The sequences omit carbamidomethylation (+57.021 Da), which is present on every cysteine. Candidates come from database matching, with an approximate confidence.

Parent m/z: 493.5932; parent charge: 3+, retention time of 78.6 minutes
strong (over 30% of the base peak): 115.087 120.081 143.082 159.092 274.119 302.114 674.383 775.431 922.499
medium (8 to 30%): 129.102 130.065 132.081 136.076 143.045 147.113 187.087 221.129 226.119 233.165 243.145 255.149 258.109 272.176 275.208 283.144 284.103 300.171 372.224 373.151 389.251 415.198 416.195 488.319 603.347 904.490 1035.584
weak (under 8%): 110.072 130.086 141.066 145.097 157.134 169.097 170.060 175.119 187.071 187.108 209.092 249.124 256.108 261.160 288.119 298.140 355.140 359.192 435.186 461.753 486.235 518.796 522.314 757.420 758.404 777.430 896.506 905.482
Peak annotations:
| m/z | ion |
|---|---|
| 147.113 | y1 |
| 275.208 | y2 |
| 389.251 | y3 |
| 488.319 | y4 |
| 603.347 | y5 |
| 674.383 | y6 |
| 775.431 | y7 |
| 922.499 | y8 |
| 461.753 | y8^2 |
| 1035.584 | y9 |
| 143.082 | b2 |
| 258.109 | b3 |
| 129.102 | y1-H2O |
| 130.086 | y1-NH3 |
| 372.224 | y3-NH3 |
| 757.420 | y7-H2O |
| 758.404 | y7-NH3 |
| 904.490 | y8-H2O |
| 905.482 | y8-NH3 |
| 115.087 | a2 |
| 187.071 | internal AD |
| 221.129 | internal FT-CO |
| 233.165 | internal LF-CO |
| 243.145 | internal NK |
| 249.124 | internal FT |
| 261.160 | internal LF |
| 272.176 | internal WL-CO |
| 274.119 | internal DW-CO |
| 288.119 | internal TAD |
| 300.171 | internal WL |
| 302.114 | internal DW |
| 373.151 | internal ADW |
| 415.198 | internal DWL |
| 435.186 | internal FTAD |
| 486.235 | internal ADWL |
| 120.081 | immonium F |
| 159.092 | immonium W |
Potential peptides:
- AADWLFTADVNKK (0.99)
PTMs: none
Molecular formula: C68H103N17O20
Calculated monoisotopic mass: 1477.7565 Da
Mass error: +0.8 ppm
Bond coverage: 11 of 12
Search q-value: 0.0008
Source protein: Sarcosine dehydrogenase, mitochondrial (sardh, A0A8C4NZ72)
Organism: Dicentrarchus labrax
Precursor neutral mass: 1477.758 Da
Residues whose order the peaks leave open: none

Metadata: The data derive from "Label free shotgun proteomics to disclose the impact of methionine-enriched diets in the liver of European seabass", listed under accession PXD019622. The sample was prepared from Dicentrarchus labrax. The digestion used trypsin. Measured on Q Exactive.